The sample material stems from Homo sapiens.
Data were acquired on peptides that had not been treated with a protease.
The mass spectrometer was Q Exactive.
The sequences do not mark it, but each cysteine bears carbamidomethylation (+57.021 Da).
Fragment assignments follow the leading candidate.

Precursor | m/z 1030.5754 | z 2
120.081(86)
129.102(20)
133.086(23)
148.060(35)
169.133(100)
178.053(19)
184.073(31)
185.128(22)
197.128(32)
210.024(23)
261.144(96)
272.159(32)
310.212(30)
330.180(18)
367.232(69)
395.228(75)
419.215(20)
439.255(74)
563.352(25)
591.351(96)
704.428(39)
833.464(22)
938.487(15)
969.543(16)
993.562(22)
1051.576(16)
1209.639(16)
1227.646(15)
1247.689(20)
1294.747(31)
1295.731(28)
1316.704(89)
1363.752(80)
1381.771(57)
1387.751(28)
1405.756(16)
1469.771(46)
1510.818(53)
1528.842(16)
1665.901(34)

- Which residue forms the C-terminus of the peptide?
  It is glutamate (E).

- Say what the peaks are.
  120.081 (F immonium); 148.060 (y1); 169.133 (int PV-CO); 185.128 (int AL); 197.128 (int PV); 261.144 (y2); 272.159 (int LSA); 310.212 (int LPV); 367.232 (a4); 395.228 (b4); 419.215 (y4); 439.255 (int PVLE); 563.352 (a6); 591.351 (b6); 704.428 (b7); 833.464 (b8); 993.562 (y9); 1209.639 (y11-H2O); 1227.646 (y11); 1294.747 (b12); 1363.752 (b13-H2O); 1381.771 (b13); 1469.771 (y13); 1510.818 (b14-H2O); 1528.842 (b14); 1665.901 (y15)

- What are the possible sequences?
    [Gln->pyro-Glu]-QGLLPVLESFKVSFLSALE (probable, 90%)

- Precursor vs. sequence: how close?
  Expected m/z 1030.5693; deviation +5.9 ppm.